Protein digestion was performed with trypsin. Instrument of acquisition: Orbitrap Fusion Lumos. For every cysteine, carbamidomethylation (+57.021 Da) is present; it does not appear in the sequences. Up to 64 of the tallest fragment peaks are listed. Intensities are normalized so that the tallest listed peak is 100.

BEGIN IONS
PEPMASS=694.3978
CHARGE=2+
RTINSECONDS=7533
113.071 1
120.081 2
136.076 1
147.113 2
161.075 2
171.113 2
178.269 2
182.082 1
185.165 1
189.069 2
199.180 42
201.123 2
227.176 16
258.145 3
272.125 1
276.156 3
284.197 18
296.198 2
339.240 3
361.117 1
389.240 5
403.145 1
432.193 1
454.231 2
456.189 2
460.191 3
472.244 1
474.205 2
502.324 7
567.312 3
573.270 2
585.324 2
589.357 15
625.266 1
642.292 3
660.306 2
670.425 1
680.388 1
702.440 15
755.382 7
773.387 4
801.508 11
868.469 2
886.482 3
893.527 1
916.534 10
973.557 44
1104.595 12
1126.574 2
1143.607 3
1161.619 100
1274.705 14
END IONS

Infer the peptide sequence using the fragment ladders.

A precursor at m/z 694.3978 with charge 2+ means a neutral mass of 1386.781 Da.

The y ions, taken from the C-terminus, build up from water plus a proton (19.018):
y1 147.113: +128.095 = K
y2 276.156: +129.043 = E
y3 389.240: +113.084 = L/I
y4 502.324: +113.084 = L/I
y5 589.357: +87.033 = S
y6 702.440: +113.083 = L/I
y7 801.508: +99.068 = V
y8 916.534: +115.026 = D
y9 973.557: +57.023 = G
y10 1104.595: +131.038 = M
y11 1161.619: +57.024 = G
y12 1274.705: +113.086 = L/I
What remains between the final y ion and the whole peptide (MH+)? 113.08 = L/I

Reading the b ions from the N-terminus, with a proton (1.007) as the start:
b2 227.176: +226.169 = a mass that would fit L/I + L/I
b3 284.197: +57.021 = G

The matched peptide reads ILGMGDVLSLIEK and has a calculated mass of 1386.779 Da. These steps cannot tell L from I.

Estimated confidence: secure, 99%
Peaks accounted for:
1161.619	y11
973.557	y9
199.180	a2
284.197	b3
227.176	b2
589.357	y5
702.440	y6
1274.705	y12
1104.595	y10
801.508	y7
916.534	y8
502.324	y4
389.240	y3
1143.607	y11-H2O
258.145	y2-H2O
276.156	y2
201.123	int LS
189.069	int GM
161.075	int GM-CO
147.113	y1
171.113	int LG
868.469	b9-H2O
272.125	int GDV
361.117	int GMGD